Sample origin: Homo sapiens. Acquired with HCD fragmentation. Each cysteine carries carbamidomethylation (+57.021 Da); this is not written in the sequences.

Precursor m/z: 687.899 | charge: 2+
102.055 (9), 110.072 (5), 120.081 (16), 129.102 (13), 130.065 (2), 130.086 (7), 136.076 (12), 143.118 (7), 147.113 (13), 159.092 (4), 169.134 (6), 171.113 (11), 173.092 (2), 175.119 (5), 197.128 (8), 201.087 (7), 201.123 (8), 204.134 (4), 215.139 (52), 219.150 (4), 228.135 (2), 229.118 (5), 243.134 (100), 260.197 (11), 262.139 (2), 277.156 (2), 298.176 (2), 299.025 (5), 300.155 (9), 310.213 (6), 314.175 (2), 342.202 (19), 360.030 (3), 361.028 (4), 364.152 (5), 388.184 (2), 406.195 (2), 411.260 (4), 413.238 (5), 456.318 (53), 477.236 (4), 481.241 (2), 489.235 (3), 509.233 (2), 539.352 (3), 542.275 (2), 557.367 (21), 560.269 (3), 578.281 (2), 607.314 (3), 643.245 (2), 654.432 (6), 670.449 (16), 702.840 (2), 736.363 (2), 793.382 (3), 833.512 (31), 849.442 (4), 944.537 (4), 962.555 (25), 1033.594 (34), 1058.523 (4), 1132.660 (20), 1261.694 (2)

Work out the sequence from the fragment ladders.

The precursor at m/z 687.899 with charge 2+ has a neutral mass of 1373.783 Da.

y ladder, read from the C-terminal end, beginning with water plus a proton (19.018):
y1 147.113: +128.095 = K
y2 260.197: +113.084 = L/I
y4 456.318: +196.121 = maybe P + V; order not shown
y5 557.367: +101.049 = T
y6 670.449: +113.082 = L/I
y7 833.512: +163.063 = Y
y8 962.555: +129.043 = E
y9 1033.594: +71.039 = A
y10 1132.660: +99.066 = V
y11 1261.694: +129.034 = E
What remains between the final y ion and the whole peptide (MH+)? 113.10 = L/I

b series, read from the N-terminus, starting from a proton (1.007):
b2 243.134: +242.127 = maybe E + L/I, or K + N; order not shown
b3 342.202: +99.068 = V
b4 413.238: +71.036 = A

Combined: LEVAEYLT<gap 196.121>LK. These steps give only the mass of each gap. Read L as L or I.

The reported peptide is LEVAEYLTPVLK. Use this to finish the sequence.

The gap of 196.121 is PV, calculated 196.121.
The peptide's calculated mass is 1373.781 Da.

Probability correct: 99%
Fragment annotation:
102.055	Imm-E
129.102	y_1-H2O
130.086	y_1-NH3
136.076	Imm-Y
143.118	VA-CO internal
147.113	y_1
169.134	PV-CO internal
171.113	VA internal
173.092	AE-CO internal
197.128	PV internal
201.087	AE internal
201.123	EV-CO internal
215.139	a_2
229.118	EV internal
243.134	b_2
260.197	y_2
277.156	YL internal
298.176	TPV internal
300.155	EVA internal
310.213	PVL internal
342.202	b_3
364.152	AEY internal
388.184	EYL-H2O internal
406.195	EYL internal
411.260	LTPV internal
413.238	b_4
456.318	y_4
477.236	AEYL internal
539.352	y_5-H2O
557.367	y_5
670.449	y_6
833.512	y_7
944.537	y_8-H2O
962.555	y_8
1033.594	y_9
1132.660	y_10
1261.694	y_11